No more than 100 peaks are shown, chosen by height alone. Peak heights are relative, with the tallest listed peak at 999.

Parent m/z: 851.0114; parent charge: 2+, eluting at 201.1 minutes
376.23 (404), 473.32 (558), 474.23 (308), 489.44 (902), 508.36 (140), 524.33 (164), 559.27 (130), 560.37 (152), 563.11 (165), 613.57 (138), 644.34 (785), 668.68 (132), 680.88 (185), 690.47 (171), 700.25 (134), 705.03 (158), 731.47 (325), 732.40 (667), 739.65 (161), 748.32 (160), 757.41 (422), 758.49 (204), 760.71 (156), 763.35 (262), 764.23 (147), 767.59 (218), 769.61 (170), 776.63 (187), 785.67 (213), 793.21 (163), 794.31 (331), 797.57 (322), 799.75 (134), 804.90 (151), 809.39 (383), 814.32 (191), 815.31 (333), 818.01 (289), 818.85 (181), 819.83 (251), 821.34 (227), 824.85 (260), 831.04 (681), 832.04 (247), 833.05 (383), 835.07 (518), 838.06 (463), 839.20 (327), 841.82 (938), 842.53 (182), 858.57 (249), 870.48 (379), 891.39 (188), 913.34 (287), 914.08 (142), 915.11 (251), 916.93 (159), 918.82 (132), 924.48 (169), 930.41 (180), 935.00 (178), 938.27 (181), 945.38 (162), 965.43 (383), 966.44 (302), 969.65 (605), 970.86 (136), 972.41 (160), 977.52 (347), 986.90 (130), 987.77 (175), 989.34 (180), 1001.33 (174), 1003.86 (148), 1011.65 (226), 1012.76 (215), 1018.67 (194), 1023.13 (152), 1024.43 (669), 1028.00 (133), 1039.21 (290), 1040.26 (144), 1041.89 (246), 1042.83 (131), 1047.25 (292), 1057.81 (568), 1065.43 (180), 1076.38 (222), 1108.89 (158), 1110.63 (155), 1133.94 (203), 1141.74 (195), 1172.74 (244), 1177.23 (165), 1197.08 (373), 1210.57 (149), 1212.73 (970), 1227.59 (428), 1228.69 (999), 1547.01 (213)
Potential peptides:
  (tmt)-AEVDLIVQDLK(tmt) (confidence 98%)
PTMs: a TMT 6/10/11-plex tag on the N-terminus and a TMT 6/10/11-plex tag on K11; Chemical formula: C71[13C]8H135N15[15N]2O23; Calculated mass: 1700.0126 Da; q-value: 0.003; Taxon: Rattus norvegicus; Neutral mass: 1700.008 Da; Order not shown by the fragments: A1-V3, Q8-D9
Marked peaks:
b9	1212.73
prec-H2O 2+	841.82
y2	489.44
b4	644.34
y4	732.40
b7	969.65
y7	1057.81
b5	757.41
y1	376.23
b6	870.48
y8	1172.74
b5 isotope	758.49

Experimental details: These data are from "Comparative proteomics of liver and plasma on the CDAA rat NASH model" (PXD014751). The sample analysed here came from Rattus norvegicus. Proteolytic enzyme: trypsin. The measurements used Orbitrap Fusion Lumos as the mass spectrometer and CID for fragmentation. The fragment scans are low resolution (about ±0.5 m/z).